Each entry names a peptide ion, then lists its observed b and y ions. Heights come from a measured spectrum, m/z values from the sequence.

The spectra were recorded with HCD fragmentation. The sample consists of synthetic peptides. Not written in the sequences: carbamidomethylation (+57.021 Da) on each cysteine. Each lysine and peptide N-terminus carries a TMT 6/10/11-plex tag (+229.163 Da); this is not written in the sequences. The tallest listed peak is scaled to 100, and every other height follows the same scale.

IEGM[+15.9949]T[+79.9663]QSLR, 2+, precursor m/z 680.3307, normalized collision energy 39
mz:175.1190 int:100.00 <y1>
mz:288.2030 int:24.00 <y2>
mz:343.2543 int:62.99 <b1>
mz:375.2350 int:29.00 <y3>
mz:472.2969 int:54.00 <b2>
mz:503.2936 int:75.98 <y4>
mz:529.3184 int:30.00 <b3>
mz:676.3537 int:10.00 <b4>

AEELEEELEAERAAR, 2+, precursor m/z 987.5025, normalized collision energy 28
mz:175.1190 int:81.54 <y1>
mz:246.1561 int:13.84 <y2>
mz:301.2073 int:39.99 <b1>
mz:317.1932 int:53.86 <y3>
mz:430.2499 int:58.45 <b2>
mz:473.2943 int:79.98 <y4>
mz:559.2925 int:84.62 <b3>
mz:587.2966 int:9.23 <y10(2+)>
mz:672.3766 int:41.53 <b4>
mz:673.3740 int:100.00 <y6>
mz:708.3599 int:41.53 <y12(2+)>
mz:772.8812 int:64.60 <y13(2+)>
mz:801.4192 int:81.54 <b5>
mz:802.4166 int:27.69 <y7>
mz:829.4095 int:26.15 <b12(2+)>
mz:837.4025 int:15.38 <y14(2+)>
mz:864.9281 int:9.23 <b13(2+)>
mz:900.4467 int:84.62 <b14(2+)>
mz:915.5007 int:50.78 <y8>
mz:930.4617 int:75.39 <b6>
mz:1044.5432 int:38.45 <y9>
mz:1059.5044 int:58.45 <b7>
mz:1172.5884 int:18.46 <b8>
mz:1173.5858 int:39.99 <y10>
mz:1301.6310 int:41.53 <b9>
mz:1302.6284 int:20.00 <y11>
mz:1415.7125 int:12.30 <y12>
mz:1501.7107 int:13.84 <b11>

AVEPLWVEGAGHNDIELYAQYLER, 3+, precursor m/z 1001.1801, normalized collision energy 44
mz:175.1190 int:38.99 <y1>
mz:301.2073 int:62.01 <b1>
mz:304.1616 int:6.00 <y2>
mz:400.2757 int:54.98 <b2>
mz:417.2456 int:5.00 <y3>
mz:529.3184 int:100.00 <b3>
mz:580.3090 int:9.00 <y4>
mz:626.3711 int:34.01 <b4>
mz:708.3675 int:5.00 <y5>
mz:739.4551 int:81.98 <b5>
mz:779.4046 int:11.00 <y6>
mz:852.9308 int:5.00 <b14(2+)>
mz:925.5345 int:22.00 <b6>
mz:942.4680 int:11.00 <y7>
mz:1024.6029 int:7.00 <b7>
mz:1055.5520 int:15.00 <y8>
mz:1153.6455 int:4.00 <b8>
mz:1184.5946 int:13.00 <y9>
mz:1210.6670 int:3.00 <b9>
mz:1281.7041 int:3.00 <b10>
mz:1297.6787 int:15.00 <y10>
mz:1338.7255 int:3.00 <b11>
mz:1412.7056 int:5.00 <y11>
mz:1526.7485 int:8.00 <y12>
mz:1720.8290 int:2.00 <y14>